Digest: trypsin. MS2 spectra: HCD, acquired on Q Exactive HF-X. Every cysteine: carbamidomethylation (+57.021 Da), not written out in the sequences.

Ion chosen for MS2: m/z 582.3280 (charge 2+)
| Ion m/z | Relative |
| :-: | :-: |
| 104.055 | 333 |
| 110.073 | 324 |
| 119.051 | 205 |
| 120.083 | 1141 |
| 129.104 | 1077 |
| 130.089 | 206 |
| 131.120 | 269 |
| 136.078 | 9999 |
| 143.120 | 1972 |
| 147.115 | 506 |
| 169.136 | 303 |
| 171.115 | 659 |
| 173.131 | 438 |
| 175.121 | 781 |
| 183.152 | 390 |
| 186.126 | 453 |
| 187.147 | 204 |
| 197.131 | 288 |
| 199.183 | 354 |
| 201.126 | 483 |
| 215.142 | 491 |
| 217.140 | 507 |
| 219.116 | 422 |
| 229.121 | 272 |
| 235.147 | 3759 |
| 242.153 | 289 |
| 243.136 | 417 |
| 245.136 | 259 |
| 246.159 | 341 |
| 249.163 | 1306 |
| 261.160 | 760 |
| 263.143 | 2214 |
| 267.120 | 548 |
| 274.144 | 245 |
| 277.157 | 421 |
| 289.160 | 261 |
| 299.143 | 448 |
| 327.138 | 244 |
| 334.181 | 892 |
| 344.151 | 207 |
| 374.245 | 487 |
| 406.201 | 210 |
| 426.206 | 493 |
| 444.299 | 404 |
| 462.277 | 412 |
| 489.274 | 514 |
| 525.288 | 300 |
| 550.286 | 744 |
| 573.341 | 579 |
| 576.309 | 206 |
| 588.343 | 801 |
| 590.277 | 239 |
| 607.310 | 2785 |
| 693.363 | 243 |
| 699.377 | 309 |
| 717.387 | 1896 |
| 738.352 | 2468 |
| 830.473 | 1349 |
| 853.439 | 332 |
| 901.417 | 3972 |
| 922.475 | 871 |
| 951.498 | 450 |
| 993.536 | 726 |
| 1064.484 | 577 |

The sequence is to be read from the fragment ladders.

The neutral mass of the precursor (m/z 582.3280, 2+) is 1162.641 Da.

In the y series, reading runs from the C-terminus and begins at water plus a proton (19.018):
y1 147.115: +128.097 = K
y2 261.160: +114.045 = N
y3 374.245: +113.085 = L/I
y4 489.274: +115.029 = D
y5 588.343: +99.069 = V
y6 717.387: +129.044 = E
y7 830.473: +113.086 = L/I
y8 993.536: +163.063 = Y
Last y -> MH+ (whole peptide): 170.11 = a gap that may be A + V, or G + L/I (this step gives no order)

b-ion ladder, read starting at the N-terminus, from a single proton (1.007):
b2 171.115: +170.108 = a gap that may be A + V, or G + L/I (this step gives no order)
b3 334.181: +163.066 = Y
b5 576.309: +242.128 = a gap that may be E + L/I, or K + N (this step gives no order)

Putting the steps together: <170.108>YLEVDLNK. This is not a full sequence. L is written for L/I.

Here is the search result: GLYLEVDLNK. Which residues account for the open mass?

170.108 = GL (calculated 170.106)
The whole peptide comes to 1162.623 Da, against 1162.641 measured.

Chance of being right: 0.99
Peaks accounted for:
* 129.104 = y(1)-H2O
* 130.089 = y(1)-NH3
* 136.078 = Imm-Y
* 143.120 = a(2)
* 147.115 = y(1)
* 171.115 = b(2)
* 261.160 = y(2)
* 334.181 = b(3)
* 344.151 = internal EVD
* 374.245 = y(3)
* 406.201 = internal YLE
* 489.274 = y(4)
* 576.309 = b(5)
* 588.343 = y(5)
* 699.377 = y(6)-H2O
* 717.387 = y(6)
* 830.473 = y(7)
* 993.536 = y(8)
Looks chimeric with: VYYMGPMFR [z=2] - y(1) 175.121, b(2) 263.143, b(3) 426.206, y(4) 550.286, y(5) 607.310, y(6) 738.352, y(7) 901.417, y(8) 1064.484